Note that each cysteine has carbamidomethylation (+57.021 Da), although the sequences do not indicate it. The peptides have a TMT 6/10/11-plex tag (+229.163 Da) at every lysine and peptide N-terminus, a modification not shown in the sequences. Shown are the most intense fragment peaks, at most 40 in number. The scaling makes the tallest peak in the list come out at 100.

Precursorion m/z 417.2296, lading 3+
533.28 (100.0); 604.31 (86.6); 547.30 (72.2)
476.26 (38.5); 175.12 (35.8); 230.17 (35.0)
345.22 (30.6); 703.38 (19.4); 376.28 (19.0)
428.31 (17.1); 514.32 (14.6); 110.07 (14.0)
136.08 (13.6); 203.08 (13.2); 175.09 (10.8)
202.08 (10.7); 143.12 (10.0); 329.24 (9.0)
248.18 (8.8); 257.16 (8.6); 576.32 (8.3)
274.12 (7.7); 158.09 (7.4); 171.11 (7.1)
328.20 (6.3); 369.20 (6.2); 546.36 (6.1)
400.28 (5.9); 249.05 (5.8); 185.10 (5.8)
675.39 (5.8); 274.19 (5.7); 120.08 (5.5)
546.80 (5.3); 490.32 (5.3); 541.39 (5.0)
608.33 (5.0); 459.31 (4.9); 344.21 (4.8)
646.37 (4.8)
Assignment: TSDAVAMAVR, probability 99%
Monoisotopic mass: 1248.6699 Da | Bond coverage: 7 of 9 | Residues whose order the peaks leave open: T1-D3
Identified fragments: 143.12 internal AV-CO | 158.09 y(1)-NH3 | 171.11 internal AV | 175.09 internal AM-CO | 175.12 y(1) | 203.08 internal AM | 230.17 intact tag | 257.16 y(2)-NH3 | 274.12 internal AMA | 274.19 y(2) | 328.20 y(3)-NH3 | 345.22 y(3) | 476.26 y(4) | 533.28 b(3) | 547.30 y(5) | 576.32 a(4) | 604.31 b(4) | 646.37 y(6) | 675.39 a(5) | 703.38 b(5)

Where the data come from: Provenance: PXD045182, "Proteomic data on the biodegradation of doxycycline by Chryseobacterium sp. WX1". The sample is from Chryseobacterium sp. P567. Sample details: strain: WX1; material: cells; time: 24 h; medium: doxycycline degradation medium. Enzyme used for proteolysis: trypsin. The instrument in this experiment was Orbitrap Exploris 480; ions were fragmented by HCD.